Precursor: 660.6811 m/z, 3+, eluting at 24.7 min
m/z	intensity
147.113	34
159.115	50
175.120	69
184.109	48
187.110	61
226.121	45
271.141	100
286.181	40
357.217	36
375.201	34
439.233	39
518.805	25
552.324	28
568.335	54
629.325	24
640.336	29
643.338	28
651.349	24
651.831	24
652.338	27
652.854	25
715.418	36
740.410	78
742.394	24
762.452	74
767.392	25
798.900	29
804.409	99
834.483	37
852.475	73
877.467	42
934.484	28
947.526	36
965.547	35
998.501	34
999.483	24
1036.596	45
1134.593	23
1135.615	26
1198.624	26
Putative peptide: [Carbamidomethyl]-VNINGGAVSLGHPIGM[Oxidation]SGAR
Certainty: 0.35
Other contenders: none of these (0.65)
Annotation: 175.120 y1, 804.409 y8, 998.501 y10, 798.900 y17^2, 271.141 b2, 740.410 y8-CH4SO, 877.467 y9-CH4SO, 934.484 y10-CH4SO, 640.336 y13-H2O^2, 357.217 int VSLG

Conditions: The sample analysed here came from Homo sapiens. The sample: material: kidney biopsy, formalin-fixed paraffin-embedded; clinical group: focal segmental glomerulosclerosis (children). Digestion was done with trypsin. MS/MS on Q Exactive HF, fragmentation by HCD.